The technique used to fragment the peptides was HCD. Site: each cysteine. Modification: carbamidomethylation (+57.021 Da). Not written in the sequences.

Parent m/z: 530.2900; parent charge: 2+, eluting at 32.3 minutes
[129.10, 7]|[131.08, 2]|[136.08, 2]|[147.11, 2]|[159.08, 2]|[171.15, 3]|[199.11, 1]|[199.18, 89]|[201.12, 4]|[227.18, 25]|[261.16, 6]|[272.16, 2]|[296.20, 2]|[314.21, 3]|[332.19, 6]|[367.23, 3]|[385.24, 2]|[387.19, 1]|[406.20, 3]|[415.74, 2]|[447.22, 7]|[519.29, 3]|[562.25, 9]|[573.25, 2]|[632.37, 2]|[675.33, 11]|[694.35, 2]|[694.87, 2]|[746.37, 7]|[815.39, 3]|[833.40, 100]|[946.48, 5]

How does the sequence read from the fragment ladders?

The precursor, m/z 530.2900 with charge state 2+, has neutral mass 1058.565 Da.

Reading from the C-terminal end, the y series starts at water plus a proton (19.018):
y1 147.11: +128.09 = K
y2 261.16: +114.05 = N
y3 332.19: +71.03 = A
y4 447.22: +115.03 = D
y5 562.25: +115.03 = D
y6 675.33: +113.08 = L/I
y7 746.37: +71.04 = A
y8 833.40: +87.03 = S
y9 946.48: +113.08 = L/I
Delta (MH+ - last y): 113.09 = L/I

b ladder (N-terminus first), start = proton (1.007):
b2 227.18: +226.17 = tentatively L/I + L/I
b3 314.21: +87.03 = S
b4 385.24: +71.03 = A

Spectrum assigned to IISALDDANK (calc. 1058.561 Da). These steps cannot tell L from I.

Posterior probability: 0.99
What each peak is: y(1)-H2O = 129.10 | internal-SA-CO = 131.08 | y(1) = 147.11 | internal-SA = 159.08 | a(2) = 199.18 | internal-IS = 201.12 | b(2) = 227.18 | y(2) = 261.16 | internal-ISA = 272.16 | b(3)-H2O = 296.20 | b(3) = 314.21 | y(3) = 332.19 | b(4)-H2O = 367.23 | b(4) = 385.24 | internal-SALD = 387.19 | y(4) = 447.22 | y(5) = 562.25 | y(6) = 675.33 | y(7) = 746.37 | y(8)-H2O = 815.39 | y(8) = 833.40 | y(9) = 946.48